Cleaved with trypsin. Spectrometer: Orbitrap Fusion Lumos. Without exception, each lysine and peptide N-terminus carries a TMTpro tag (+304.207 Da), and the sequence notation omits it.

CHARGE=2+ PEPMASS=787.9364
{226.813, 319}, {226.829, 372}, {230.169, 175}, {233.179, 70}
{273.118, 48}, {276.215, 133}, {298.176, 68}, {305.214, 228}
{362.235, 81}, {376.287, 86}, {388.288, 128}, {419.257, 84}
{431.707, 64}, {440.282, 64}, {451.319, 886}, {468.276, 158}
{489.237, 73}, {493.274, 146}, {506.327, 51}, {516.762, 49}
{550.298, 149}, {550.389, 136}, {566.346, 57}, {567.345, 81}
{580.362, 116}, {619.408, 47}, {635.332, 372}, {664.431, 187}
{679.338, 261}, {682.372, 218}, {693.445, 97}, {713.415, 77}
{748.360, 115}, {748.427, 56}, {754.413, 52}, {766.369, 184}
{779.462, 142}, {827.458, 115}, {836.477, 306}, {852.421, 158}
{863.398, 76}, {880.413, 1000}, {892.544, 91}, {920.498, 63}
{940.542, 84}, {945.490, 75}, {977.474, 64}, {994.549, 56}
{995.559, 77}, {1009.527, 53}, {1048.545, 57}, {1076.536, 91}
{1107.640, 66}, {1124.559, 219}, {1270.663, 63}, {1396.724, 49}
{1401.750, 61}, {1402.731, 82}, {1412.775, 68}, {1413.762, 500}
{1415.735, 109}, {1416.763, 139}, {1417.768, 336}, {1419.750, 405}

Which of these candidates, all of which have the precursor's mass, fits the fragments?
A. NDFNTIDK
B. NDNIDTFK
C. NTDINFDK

C.

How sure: 99%
Fragment annotation: y1 (451.319); b3 (635.332); intact tag (305.214); b7 (1124.559); y4 (827.458); b1 (419.257); y5 (940.542); y3 (713.415); y2 (566.346); b6 (1009.527)
Apparently also in the isolation window: YVDAQIEK, charge 2, m/z 787.46; its peaks: b2 (567.345); y2 (580.362); b3 (682.372); y3 (693.445); y5 (892.544); b6 (994.549)